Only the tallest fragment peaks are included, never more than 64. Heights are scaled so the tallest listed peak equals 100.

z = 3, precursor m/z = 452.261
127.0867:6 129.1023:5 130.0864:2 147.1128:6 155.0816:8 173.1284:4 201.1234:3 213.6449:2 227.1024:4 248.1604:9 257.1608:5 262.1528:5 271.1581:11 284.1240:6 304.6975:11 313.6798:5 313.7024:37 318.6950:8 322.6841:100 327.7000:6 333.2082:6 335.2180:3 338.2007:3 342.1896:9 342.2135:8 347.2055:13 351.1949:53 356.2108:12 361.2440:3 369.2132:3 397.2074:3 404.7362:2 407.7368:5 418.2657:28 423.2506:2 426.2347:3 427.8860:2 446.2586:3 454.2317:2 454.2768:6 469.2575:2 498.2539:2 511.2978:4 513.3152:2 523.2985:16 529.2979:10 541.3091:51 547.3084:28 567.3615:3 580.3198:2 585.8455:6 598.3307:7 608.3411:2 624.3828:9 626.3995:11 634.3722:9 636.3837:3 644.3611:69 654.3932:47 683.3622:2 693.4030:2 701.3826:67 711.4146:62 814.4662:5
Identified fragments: 322.6841 is y(6)++, 644.3611 is y(6)+, 701.3826 is y(7)+, 711.4146 is b(7)+, 351.1949 is y(7)++, 541.3091 is b(5)+, 654.3932 is b(6)+, 547.3084 is y(5)+, 418.2657 is y(4)+, 523.2985 is b(5)-H2O+, 347.2055 is b(7)-H2O++, 356.2108 is b(7)++, 626.3995 is a(6)+, 271.1581 is b(5)++, 529.2979 is y(5)-H2O+, 624.3828 is PRLSLG internal, 634.3722 is y(12)++, 248.1604 is y(2)+, 342.1896 is y(7)-H2O++, 318.6950 is b(6)-H2O++, 155.0816 is GP internal, 147.1128 is y(1)+, 327.7000 is b(6)++, 454.2768 is b(4)+, 127.0867 is GP-CO internal, 585.8455 is y(11)++, 284.1240 is GPE internal, 262.1528 is b(5)-H2O++, 313.6798 is y(6)-H2O++, 407.7368 is y(8)++, 129.1023 is y(1)-H2O+, 814.4662 is y(8)+, 227.1024 is PE internal, 446.2586 is prec-H2O+++, 397.2074 is LGPE internal, 201.1234 is y(4)-NH3++, 567.3615 is PRLSL internal, 636.3837 is b(6)-H2O+, 361.2440 is y(3)+, 469.2575 is b(9)++, 423.2506 is y(12)+++, 693.4030 is b(7)-H2O+, 404.7362 is b(8)++, 130.0864 is y(1)-NH3+, 498.2539 is PEGIT internal, 513.3152 is a(5)+
Plausible peptides:
* SPRLSLGPEGITK	99%
Modifications: none
Monoisotopic mass: 1353.7616 Da
Intensity explained: 87%
Measured neutral mass: 1353.761 Da

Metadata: Conditions of this sample: run type: standard. MS2 fragmentation method: HCD. Sample: chemically synthesised peptides.